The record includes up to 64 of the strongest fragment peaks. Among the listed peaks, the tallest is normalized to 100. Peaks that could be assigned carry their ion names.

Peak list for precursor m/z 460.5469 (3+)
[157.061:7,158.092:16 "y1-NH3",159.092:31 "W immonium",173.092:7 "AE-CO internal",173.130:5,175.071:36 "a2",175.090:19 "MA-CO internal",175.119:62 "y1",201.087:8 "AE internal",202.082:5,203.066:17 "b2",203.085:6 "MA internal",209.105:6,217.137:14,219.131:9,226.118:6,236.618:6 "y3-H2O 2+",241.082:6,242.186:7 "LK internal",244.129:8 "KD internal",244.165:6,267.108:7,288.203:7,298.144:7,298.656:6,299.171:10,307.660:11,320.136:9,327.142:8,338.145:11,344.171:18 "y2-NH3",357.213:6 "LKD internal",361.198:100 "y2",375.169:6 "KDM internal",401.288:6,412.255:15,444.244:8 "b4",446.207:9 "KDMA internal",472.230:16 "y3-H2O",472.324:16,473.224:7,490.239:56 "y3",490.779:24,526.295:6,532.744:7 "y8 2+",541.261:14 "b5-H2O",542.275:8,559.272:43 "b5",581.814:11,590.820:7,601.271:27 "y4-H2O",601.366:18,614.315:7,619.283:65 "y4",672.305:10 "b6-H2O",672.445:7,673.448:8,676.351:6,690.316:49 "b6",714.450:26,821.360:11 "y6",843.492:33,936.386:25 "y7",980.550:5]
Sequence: DSLKDMAEEWR
ID confidence: very high, 99%
Runners-up: n/a
Modified residues: none
Monoisotopic mass: 1378.6187 Da
Explained intensity: 66%
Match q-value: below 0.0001
Protein: Elongation factor G (fusA, Q5LMR4)
Position in protein: 213-223

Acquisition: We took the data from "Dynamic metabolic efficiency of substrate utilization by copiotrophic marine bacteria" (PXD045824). The study's record names Alteromonas macleodii and Ruegeria pomeroyi DSS-3. Sample conditions: strain: DSS-3; material: cells; medium: glucose + acetate. Protein digestion was performed with trypsin. Measurements were performed with Orbitrap Fusion as the instrument.